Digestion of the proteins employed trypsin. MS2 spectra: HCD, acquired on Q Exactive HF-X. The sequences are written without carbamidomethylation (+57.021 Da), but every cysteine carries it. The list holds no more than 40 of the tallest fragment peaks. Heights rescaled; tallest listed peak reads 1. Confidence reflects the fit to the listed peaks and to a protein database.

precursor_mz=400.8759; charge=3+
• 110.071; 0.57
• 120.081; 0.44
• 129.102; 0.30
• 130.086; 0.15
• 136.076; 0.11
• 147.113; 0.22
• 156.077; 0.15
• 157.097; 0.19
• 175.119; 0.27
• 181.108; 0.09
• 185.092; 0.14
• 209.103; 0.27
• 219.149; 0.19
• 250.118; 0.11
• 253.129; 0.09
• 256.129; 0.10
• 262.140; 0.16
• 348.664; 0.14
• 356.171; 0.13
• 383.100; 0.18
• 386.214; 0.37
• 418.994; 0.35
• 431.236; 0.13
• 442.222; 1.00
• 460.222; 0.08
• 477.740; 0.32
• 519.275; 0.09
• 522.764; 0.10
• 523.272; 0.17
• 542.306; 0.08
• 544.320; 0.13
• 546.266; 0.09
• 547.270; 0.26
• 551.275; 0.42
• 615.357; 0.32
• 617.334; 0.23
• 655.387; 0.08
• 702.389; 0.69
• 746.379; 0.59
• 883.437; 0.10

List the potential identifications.
VFAHEEK(+114.04)AR, 99%

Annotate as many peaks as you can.
442.222 -> y6^2 | 746.379 -> y5 | 110.071 -> H immonium | 120.081 -> F immonium | 551.275 -> y8^2 | 477.740 -> y7^2 | 209.103 -> int AH | 175.119 -> y1 | 617.334 -> y4 | 219.149 -> a2 | 356.171 -> int FAH | 883.437 -> y6 | 181.108 -> int AH-CO

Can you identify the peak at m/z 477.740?
Peak m/z 477.740 -> y7^2: the last 7 residues (AHEEKAR), charge 2+.

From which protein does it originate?
Uncharacterized protein (A0A0F7SGZ2), residues 385 to 393.

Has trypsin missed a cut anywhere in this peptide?
None were missed.